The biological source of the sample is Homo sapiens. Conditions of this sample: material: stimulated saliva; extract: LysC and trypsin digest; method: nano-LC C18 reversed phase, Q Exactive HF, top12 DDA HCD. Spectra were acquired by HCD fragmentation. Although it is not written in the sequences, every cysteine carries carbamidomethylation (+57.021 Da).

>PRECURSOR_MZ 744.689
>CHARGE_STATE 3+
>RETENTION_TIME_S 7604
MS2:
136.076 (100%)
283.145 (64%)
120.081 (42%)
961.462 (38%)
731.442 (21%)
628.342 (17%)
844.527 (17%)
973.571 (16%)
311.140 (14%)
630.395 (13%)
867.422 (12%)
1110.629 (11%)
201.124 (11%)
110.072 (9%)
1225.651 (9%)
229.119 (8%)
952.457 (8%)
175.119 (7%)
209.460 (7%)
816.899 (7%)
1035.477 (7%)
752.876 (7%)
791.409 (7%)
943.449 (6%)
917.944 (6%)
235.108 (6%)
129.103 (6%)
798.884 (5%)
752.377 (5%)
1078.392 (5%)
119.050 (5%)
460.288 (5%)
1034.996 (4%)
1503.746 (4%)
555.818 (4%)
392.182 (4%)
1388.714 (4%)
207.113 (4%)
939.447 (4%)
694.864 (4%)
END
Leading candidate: YFSTTEDYDHEITGLRVSV
Match confidence: 99%
Could also be: none found
Molecular formula: C99H146N24O35; Matched intensity: 81%; Bonds covered: 14 of 18; Protein match: Pancreatic adenocarcinoma up-regulated factor (ZG16B, Q96DA0); Residues: 27-45; Taxon: Homo sapiens; Measured neutral mass: 2231.045 Da; Stretches of unproven order: G14-L15, R16-V19
Peak identities:
- Imm-H, 110.072
- Imm-F, 120.081
- Imm-Y, 136.076
- internal FS-CO, 207.113
- internal FS, 235.108
- a2, 283.145
- b2, 311.140
- y4, 460.288
- y10(2+), 555.818
- y6, 630.395
- y12(2+), 694.864
- y7, 731.442
- y13(2+), 752.377
- y13(2+) 13C, 752.876
- y14(2+), 816.899
- y8, 844.527
- y15(2+), 867.422
- y16(2+), 917.944
- y17-H2O(2+), 952.457
- y17(2+), 961.462
- y9, 973.571
- y18(2+), 1034.996
- y10, 1110.629
- y11, 1225.651
- y12, 1388.714
- y13, 1503.746